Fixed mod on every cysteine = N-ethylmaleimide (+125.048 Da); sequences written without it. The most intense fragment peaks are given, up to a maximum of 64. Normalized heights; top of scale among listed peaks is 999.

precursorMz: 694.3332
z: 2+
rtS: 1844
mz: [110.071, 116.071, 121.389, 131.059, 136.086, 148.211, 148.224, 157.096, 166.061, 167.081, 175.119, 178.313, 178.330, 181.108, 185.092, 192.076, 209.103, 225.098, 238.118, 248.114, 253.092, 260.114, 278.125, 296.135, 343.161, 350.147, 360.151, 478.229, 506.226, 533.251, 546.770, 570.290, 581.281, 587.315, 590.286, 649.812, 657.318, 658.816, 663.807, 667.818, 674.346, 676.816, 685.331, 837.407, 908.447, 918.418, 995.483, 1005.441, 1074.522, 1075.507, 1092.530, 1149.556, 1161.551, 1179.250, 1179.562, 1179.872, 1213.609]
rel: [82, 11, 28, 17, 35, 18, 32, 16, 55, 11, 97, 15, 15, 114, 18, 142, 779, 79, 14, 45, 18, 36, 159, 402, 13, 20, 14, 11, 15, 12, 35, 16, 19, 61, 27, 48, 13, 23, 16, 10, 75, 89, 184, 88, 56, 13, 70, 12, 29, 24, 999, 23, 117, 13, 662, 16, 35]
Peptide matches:
#1 AHSPSAYSPLSDR (prob. 99%)
Mods: none
Monoisotopic mass: 1386.6528 Da
Mass error: -0.7 ppm
Cleavages seen: 9 of 12
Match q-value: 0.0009
Residues the ladder does not order: P9-D12
Peak identities: 110.071 -> immonium H; 157.096 -> internal SP-CO; 167.081 -> internal SP-H2O; 175.119 -> y1; 181.108 -> a2; 185.092 -> internal SP; 209.103 -> b2; 225.098 -> internal HS; 278.125 -> b3-H2O; 296.135 -> b3; 343.161 -> internal SPSA; 360.151 -> y3-NH3; 506.226 -> internal PSAYS; 533.251 -> b6-H2O; 546.770 -> y10++; 570.290 -> y5-NH3; 581.281 -> y11-H2O++; 587.315 -> y5; 590.286 -> y11++; 649.812 -> y12-H2O++; 657.318 -> y6-NH3; 658.816 -> y12++; 674.346 -> y6; 685.331 -> parent-H2O++; 837.407 -> y7; 908.447 -> y8; 995.483 -> y9; 1074.522 -> y10-H2O; 1075.507 -> y10-NH3; 1092.530 -> y10; 1161.551 -> y11-H2O; 1179.562 -> y11

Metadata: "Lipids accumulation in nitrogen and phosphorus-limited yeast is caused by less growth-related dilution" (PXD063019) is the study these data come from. Species in the dataset: Yarrowia lipolytica and Rhodotorula toruloides. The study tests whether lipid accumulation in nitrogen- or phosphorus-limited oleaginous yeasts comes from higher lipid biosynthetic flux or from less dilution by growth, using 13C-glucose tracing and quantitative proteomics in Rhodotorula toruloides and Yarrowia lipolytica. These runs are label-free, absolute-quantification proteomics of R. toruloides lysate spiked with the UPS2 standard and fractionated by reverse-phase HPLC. Sample conditions: strain: IFO0880; material: cells; method: label-free data-dependent acquisition, Orbitrap Fusion Lumos. Enzyme: trypsin. Spectra were acquired by HCD fragmentation.